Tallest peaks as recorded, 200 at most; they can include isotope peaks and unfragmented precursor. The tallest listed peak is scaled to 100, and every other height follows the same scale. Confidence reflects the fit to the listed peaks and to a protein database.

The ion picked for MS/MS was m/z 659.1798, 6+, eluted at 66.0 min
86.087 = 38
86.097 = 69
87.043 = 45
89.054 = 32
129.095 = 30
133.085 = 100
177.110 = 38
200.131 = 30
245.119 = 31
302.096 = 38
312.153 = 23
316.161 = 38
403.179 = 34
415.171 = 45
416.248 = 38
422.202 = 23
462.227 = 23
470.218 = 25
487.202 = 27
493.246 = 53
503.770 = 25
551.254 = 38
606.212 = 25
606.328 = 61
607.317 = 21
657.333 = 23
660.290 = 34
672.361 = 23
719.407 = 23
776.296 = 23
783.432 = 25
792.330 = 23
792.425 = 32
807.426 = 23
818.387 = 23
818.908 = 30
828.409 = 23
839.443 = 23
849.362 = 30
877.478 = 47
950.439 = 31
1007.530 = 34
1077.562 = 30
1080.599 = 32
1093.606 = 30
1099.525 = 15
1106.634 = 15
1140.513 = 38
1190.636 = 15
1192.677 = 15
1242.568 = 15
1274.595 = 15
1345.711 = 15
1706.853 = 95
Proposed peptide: (+57.02)-GLGHAILTGEALIGNEPFAVILADDLC(+57.02)ISHDHPSVLK (very weak, 30%); or GLGH(+57.02)AILTGEALIGNEPFAVILADDLC(+57.02)ISHDHPSVLK (very weak, 10%); or anything else (weak, 60%)
Positional isomers that this scan does not fully resolve.
Neutral mass: 3949.035 Da
Marked peaks (first sequence):
mz,ion
86.097,immonium L/I
606.328,b6+
493.246,b5+
877.478,b9+
302.096,int ADD
316.161,int PFA
1007.530,y18-H2O++
200.131,a2+
1077.562,b11+
487.202,int HDHP
503.770,b10++
422.202,b4+
719.407,b7+
818.387,y14++
1190.636,b12+
1274.595,y11-H2O+

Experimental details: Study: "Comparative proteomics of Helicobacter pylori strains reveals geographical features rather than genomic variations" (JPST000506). Recorded for this sample: organism: Helicobacter pylori. The protease here was trypsin.